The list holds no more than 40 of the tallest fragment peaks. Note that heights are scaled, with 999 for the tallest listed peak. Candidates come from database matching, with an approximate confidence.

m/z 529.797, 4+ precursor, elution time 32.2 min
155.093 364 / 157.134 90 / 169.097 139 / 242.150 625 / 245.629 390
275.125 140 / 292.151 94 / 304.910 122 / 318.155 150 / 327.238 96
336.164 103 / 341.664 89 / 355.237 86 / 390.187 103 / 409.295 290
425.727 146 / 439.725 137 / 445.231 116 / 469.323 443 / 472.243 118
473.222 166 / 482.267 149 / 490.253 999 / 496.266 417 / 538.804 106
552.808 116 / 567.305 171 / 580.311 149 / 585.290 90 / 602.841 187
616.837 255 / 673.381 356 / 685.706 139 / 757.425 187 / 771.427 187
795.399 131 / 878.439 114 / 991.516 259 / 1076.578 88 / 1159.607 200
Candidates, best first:
#1 GAILPVHGGHHGVLPAIPTHH-(amid), very high, 99%
Mods: amidation on the C-terminus; Calculated mass: 2115.1602 Da; Explained intensity: 56%; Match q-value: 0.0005; Protein match: Uncharacterized protein (HERILL_LOCUS4051, A0A7R8UHD0); Protein positions: 87-107; Species: Hermetia illucens; Neutral mass: 2115.159 Da
Fragment matches:
| m/z | ion |
|---|---|
| 155.093 | y1 |
| 169.097 | PA internal |
| 242.150 | b3 |
| 245.629 | y4^2+ |
| 275.125 | HH internal |
| 292.151 | y2 |
| 318.155 | PTH-18 internal |
| 327.238 | a4 |
| 336.164 | PTH internal |
| 355.237 | b4 |
| 472.243 | y4-18 |
| 490.253 | y4 |
| 567.305 | b12^2+ |
| 585.290 | PVHGGH internal |
| 616.837 | b13^2+ |
| 673.381 | b14^2+ |
| 757.425 | b16^2+ |
| 771.427 | y7 |
| 1076.578 | b11 |

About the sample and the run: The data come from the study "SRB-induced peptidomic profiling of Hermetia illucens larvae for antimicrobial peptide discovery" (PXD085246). Taxonomy: Hermetia illucens. Sample conditions: material: whole larvae; time: fifth-instar larvae, 24 h after challenge; treatment: untreated control; extract: 8 M urea lysate, ultrafiltration filtrate (peptides). Protease treatment was omitted before the peptides were measured. The instrument was Q Exactive HF-X, and the fragmentation method was HCD.